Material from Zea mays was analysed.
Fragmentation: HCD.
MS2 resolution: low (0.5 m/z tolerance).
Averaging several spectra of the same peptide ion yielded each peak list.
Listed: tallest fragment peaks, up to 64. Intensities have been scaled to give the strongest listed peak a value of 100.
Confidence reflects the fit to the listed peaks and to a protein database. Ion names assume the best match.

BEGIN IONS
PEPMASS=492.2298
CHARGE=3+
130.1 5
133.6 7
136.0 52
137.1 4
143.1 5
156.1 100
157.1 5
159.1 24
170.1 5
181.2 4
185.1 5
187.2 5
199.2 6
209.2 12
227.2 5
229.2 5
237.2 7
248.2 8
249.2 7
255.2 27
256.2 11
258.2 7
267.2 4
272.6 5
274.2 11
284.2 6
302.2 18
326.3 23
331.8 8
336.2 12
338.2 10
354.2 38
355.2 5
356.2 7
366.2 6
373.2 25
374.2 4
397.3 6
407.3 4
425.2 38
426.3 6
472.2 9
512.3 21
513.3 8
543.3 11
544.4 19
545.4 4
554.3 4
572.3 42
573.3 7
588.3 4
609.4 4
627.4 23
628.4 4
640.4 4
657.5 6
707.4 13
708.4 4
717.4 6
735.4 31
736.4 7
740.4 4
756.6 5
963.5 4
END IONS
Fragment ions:
immonium Y	136.0
y1	156.1
immonium W	159.1
b2-H2O	199.2
y2-H2O	237.2
y2	255.2
y3	326.3
b3-H2O	336.2
b3	354.2
b3 M+1	355.2
a4	397.3
b4-H2O	407.3
b4	425.2
b4 M+1	426.3
y4	512.3
y4 M+1	513.3
a5	544.4
b5-H2O	554.3
b5	572.3
b5 M+1	573.3
y5-H2O	609.4
y5	627.4
y5 M+1	628.4
a6	707.4
b6-H2O	717.4
b6	735.4
b6 M+1	736.4
y6	740.4
b8	963.5
Match: SEHAFYLDWAVH (99%)
Modifications: none; Elemental formula: C70H91N17O19; Calculated mass: 1473.6677 Da